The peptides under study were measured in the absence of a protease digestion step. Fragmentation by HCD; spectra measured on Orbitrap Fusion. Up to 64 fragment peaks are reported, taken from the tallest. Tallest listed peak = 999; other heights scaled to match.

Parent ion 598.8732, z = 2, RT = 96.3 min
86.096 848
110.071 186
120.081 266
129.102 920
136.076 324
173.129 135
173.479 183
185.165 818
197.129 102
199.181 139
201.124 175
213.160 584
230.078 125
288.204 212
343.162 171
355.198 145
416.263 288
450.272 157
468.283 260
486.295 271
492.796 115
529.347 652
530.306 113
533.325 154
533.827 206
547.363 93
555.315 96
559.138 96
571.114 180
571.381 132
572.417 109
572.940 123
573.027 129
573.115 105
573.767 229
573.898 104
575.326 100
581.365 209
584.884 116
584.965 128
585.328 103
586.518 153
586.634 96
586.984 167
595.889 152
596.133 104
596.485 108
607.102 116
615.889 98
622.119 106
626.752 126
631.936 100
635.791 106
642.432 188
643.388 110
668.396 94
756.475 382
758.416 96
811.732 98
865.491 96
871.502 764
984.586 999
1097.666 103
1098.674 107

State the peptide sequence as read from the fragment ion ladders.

The precursor m/z of 598.8732 at charge 2+ translates to a neutral mass of 1195.732 Da.

Beginning at water plus a proton (19.018), read the y ions from the C-terminus:
y2 288.204: +269.186 = a gap, perhaps L/I + R
y3 416.263: +128.059 = Q
y4 529.347: +113.084 = L/I
y5 642.432: +113.085 = L/I
y6 756.475: +114.043 = N
y7 871.502: +115.027 = D
y8 984.586: +113.084 = L/I
y9 1097.666: +113.080 = L/I
What remains between the final y ion and the whole peptide (MH+)? 99.07 = V

b ions, from the N-terminus, starting at a proton (1.007):
b2 213.160: +212.153 = a gap, perhaps L/I + V
b ion 555.315: +342.155 = a gap (residues unknown)
b ion 668.396: +113.081 = L/I

Sequence with mass gaps: VLLDNLLQ{269.186}. Any L could be I.

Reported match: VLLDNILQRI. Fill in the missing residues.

Gap 269.186 -> RI (269.185)
The whole peptide comes to 1195.729 Da, against 1195.732 measured.

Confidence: 99%
Fragment matches: 984.586 y8; 86.096 Imm-L/I; 185.165 a2; 871.502 y7; 529.347 y4; 213.160 b2; 756.475 y6; 416.263 y3; 288.204 y2; 533.827 b9++ iso1; 642.432 y5; 343.162 int. LDN; 533.325 b9++; 230.078 int. DN; 492.796 y8++; 1098.674 y9 iso1; 1097.666 y9; 555.315 b5; 668.396 b6